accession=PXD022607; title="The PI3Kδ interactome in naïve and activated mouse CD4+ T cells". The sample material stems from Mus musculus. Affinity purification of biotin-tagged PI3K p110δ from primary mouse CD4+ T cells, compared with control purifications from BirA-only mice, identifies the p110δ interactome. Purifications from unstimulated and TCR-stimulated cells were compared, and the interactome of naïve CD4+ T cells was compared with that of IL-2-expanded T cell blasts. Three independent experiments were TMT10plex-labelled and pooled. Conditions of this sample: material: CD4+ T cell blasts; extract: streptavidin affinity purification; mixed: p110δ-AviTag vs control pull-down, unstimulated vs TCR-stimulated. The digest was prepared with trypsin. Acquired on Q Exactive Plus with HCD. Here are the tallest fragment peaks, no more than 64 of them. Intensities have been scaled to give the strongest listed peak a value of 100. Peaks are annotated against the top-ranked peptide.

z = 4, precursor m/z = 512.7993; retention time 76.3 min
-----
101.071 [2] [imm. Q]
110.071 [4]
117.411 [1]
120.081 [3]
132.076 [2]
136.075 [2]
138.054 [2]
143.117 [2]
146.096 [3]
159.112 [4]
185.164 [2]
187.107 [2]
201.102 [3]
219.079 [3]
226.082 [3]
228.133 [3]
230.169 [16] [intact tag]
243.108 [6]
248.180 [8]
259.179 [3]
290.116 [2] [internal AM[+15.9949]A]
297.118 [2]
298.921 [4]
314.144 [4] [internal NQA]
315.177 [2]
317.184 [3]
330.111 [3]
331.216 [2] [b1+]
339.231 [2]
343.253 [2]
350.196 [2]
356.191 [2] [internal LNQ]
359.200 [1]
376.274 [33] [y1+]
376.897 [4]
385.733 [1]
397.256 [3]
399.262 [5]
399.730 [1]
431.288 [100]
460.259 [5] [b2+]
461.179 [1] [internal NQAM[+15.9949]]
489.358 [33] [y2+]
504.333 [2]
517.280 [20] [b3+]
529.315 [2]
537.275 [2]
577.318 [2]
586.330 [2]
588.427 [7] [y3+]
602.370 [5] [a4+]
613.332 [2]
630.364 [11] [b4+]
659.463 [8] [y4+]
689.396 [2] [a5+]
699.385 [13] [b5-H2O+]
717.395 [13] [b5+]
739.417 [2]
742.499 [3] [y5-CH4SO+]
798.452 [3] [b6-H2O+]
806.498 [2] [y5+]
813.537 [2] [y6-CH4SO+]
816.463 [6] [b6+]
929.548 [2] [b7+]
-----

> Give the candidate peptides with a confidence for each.
1. [+229.1629]-TEGLSVLNQAM[+15.9949]AVIK[+229.1629] [0.99]

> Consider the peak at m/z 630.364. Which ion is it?
You are looking at b4+ at m/z 630.364, which corresponds to the first 4 residues (TEGL), charge 1+.

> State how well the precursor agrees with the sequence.
Theory gives m/z 512.8011; the error is then -3.5 ppm.

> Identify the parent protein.
Eukaryotic translation initiation factor 2 subunit 1 (Eif2s1, Q6ZWX6), residues 245 to 259.

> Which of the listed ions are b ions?
b1, b2, b3, b4, b5, b6 and b7.